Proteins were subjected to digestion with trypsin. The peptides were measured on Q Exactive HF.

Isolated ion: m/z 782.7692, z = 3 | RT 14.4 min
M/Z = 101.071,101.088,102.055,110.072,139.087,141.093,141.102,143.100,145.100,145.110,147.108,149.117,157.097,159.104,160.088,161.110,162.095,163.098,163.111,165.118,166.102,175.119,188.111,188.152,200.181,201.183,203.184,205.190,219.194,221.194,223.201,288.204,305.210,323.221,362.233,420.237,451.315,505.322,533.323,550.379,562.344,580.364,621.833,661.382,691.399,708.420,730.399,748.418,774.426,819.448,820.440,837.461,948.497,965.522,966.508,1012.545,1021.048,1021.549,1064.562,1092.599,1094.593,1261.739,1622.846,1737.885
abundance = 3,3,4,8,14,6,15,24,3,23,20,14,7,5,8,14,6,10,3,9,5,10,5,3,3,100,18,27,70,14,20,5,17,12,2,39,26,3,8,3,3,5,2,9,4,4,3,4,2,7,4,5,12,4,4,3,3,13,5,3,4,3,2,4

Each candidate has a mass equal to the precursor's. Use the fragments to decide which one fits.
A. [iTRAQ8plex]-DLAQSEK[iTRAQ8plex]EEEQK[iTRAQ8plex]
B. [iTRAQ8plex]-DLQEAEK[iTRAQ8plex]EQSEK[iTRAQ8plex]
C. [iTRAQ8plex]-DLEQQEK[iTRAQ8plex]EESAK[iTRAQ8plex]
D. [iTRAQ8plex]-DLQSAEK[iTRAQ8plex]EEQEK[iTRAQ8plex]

Final answer: D, [iTRAQ8plex]-DLQSAEK[iTRAQ8plex]EEQEK[iTRAQ8plex]. b and y ions matched to peaks: 8 for A, 6 for B, 5 for C and 11 for D.

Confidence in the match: 0.99
Marked peaks: 101.071 (Imm-Q), 102.055 (Imm-E), 420.237 (b1+), 451.315 (y1+), 505.322 (a2+), 533.323 (b2+), 562.344 (y2-H2O+), 580.364 (y2+), 661.382 (b3+), 691.399 (y3-NH3+), 708.420 (y3+), 730.399 (b4-H2O+), 748.418 (b4+), 819.448 (b5+), 820.440 (y4-NH3+), 837.461 (y4+), 948.497 (b6+), 966.508 (y5+)